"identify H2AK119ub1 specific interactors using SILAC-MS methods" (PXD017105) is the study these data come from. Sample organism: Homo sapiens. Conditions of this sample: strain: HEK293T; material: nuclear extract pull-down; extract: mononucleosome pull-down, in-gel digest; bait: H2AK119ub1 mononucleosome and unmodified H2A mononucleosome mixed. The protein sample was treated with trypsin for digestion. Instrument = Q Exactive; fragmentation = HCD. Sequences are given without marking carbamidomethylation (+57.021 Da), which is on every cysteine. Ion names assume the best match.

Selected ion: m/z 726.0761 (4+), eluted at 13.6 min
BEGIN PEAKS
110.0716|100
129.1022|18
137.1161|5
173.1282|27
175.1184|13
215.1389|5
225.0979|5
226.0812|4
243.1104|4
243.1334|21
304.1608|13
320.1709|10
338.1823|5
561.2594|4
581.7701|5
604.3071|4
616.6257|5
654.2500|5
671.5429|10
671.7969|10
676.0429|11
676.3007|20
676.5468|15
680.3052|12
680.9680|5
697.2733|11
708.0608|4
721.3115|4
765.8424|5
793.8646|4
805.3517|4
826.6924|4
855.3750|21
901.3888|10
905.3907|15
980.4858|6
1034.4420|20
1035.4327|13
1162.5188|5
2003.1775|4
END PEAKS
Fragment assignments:
175.1184	y1
304.1608	y2
561.2594	y4
905.3907	y7
1034.4420	y8
1162.5188	y9
581.7701	y9(2+)
721.3115	y17(3+)
855.3750	y21(3+)
676.0429	y22(4+)
338.1823	b3
320.1709	b3-H2O
173.1282	a2
225.0979	internal HS
110.0716	imm(H)
Putative peptide: SLHSVSEERTDEMTHKETNEQEER - fairly confident
Modified residues: none
Molecular formula: C115H185N37O49S
Calculated mass: 2900.2843 Da
Mass error: -3.1 ppm
Matched intensity: 55%
Bond coverage: 9 of 23
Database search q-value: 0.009
Taxon: Homo sapiens